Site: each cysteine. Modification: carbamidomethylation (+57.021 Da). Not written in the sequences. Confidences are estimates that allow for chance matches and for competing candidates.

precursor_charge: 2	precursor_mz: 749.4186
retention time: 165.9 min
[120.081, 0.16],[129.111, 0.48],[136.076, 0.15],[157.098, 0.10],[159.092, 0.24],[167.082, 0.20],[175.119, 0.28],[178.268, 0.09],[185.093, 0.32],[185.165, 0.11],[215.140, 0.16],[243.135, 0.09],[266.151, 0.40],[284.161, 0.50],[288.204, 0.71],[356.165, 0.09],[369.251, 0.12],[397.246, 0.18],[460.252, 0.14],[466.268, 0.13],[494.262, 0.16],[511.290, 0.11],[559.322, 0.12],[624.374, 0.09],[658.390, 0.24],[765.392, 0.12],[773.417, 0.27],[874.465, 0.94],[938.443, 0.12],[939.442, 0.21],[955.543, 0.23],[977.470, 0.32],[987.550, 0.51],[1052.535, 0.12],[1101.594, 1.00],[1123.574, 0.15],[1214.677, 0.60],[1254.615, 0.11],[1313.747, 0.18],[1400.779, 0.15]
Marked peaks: 175.119 y1, 288.204 y2, 460.252 y4, 559.322 y5, 658.390 y6, 773.417 y7, 874.465 y8, 987.550 y9, 1101.594 y10, 1214.677 y11, 1313.747 y12, 1400.779 y13, 185.093 b2, 284.161 b3, 397.246 b4, 511.290 b5, 624.374 b6, 167.082 b2-H2O, 266.151 b3-H2O, 494.262 b5-NH3, 157.098 a2, 369.251 a4, 215.140 int(LT)
Sequences that fit: {"PSVLNLTDVVGDLR": "99%"}
Mods: none | Chemical formula: C65H112N18O22 | Theoretical neutral mass: 1496.8199 Da | Share of listed intensity explained: 72% | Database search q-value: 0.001 | Organism: Rhizobium etli | Observed mass: 1496.823 Da | Residues the ladder does not order: G11-D12

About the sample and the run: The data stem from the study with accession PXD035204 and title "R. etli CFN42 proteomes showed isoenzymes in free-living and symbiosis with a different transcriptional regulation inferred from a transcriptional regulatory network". Sampled organism(s): Rhizobium etli CFN 42. Experimental condition: strain: CFN42; material: free-living cells; setting: free-living culture; time: 6 h growth; medium: minimal medium with ammonium chloride and succinate. Protease for the digest: trypsin. Acquired on LTQ with HCD.